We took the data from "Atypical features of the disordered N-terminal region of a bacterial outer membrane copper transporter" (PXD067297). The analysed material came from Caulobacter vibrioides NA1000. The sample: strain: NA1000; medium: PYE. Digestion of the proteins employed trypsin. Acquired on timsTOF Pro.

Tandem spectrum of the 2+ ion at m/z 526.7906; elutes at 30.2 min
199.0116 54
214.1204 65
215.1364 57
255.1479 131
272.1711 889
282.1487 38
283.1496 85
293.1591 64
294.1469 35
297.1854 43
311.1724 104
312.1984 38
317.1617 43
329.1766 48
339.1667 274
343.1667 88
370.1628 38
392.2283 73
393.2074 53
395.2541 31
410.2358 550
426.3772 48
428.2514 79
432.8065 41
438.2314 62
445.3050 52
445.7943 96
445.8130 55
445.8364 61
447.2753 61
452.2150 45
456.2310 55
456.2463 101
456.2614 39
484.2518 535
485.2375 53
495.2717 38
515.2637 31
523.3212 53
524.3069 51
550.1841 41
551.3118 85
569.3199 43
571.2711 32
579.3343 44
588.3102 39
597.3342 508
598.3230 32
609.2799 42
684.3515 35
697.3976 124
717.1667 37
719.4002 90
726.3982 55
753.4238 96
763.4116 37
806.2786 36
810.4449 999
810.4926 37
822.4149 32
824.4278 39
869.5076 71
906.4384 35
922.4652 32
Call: ELGGVIPDPR, probability 99%
Monoisotopic mass: 1051.5662 Da
Share of listed intensity explained: 56%
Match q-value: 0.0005
Source protein: Membrane-bound lytic murein transglycosylase B (CCNA_03431, A0A0H3CBK3)
Protein's organism: Caulobacter vibrioides
Neutral mass: 1051.567 Da
Order not shown by the fragments: E1-L2, G4-V5, P7-D8, P9-R10
Assigned peaks:
y8+ 810.44
y2+ 272.17
y4+ 484.25
y5+ 597.33
b4-H2O+ 339.17
y2-NH3+ 255.15
b5+ 456.25
y7+ 753.42
b6-H2O+ 551.31
a5+ 428.25
GGV internal 214.12
b5-H2O+ 438.23
a2+ 215.14